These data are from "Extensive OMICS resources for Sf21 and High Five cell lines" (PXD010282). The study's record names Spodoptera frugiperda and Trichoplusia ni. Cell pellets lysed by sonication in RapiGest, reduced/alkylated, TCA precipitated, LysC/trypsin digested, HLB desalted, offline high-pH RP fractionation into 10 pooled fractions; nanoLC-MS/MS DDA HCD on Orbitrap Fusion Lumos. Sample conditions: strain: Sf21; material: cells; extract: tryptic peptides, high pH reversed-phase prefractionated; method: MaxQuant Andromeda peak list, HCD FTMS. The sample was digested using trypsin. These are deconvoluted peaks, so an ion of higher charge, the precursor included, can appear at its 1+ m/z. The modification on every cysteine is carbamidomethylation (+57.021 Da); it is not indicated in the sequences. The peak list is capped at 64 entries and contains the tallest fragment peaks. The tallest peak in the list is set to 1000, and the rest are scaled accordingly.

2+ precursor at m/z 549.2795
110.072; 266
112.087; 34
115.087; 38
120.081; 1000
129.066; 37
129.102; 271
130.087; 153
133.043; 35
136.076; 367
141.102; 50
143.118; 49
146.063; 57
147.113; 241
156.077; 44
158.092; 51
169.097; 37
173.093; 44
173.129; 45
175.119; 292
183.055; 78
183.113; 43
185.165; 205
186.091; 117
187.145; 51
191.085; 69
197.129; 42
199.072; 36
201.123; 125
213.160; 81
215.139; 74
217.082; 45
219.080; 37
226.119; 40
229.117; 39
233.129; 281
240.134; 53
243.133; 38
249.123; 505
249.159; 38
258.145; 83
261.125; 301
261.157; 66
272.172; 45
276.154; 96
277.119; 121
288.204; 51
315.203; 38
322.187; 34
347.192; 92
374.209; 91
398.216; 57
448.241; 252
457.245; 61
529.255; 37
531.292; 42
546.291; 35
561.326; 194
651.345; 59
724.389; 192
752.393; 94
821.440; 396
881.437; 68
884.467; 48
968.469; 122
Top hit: FEPYITAEK
Confidence in the match: very strong
Other possibilities: nothing close
Mods: none; Molecular formula: C52H76N10O16; Calculated mass: 1096.5441 Da; Precursor error: +0.3 ppm; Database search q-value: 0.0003; Stretches of unproven order: F1-E2
Annotation: 120.081 [immonium F], 129.102 [y1-H2O], 130.087 [y1-NH3], 136.076 [immonium Y], 147.113 [y1], 173.093 [internal TA], 187.145 [internal IT-CO], 197.129 [internal IT-H2O], 215.139 [internal IT], 233.129 [internal PY-CO], 249.123 [a2], 258.145 [y2-H2O], 261.125 [internal PY], 276.154 [y2], 277.119 [b2], 347.192 [y3], 374.209 [internal PYI], 448.241 [y4], 546.291 [internal PYITA], 561.326 [y5], 724.389 [y6], 821.440 [y7]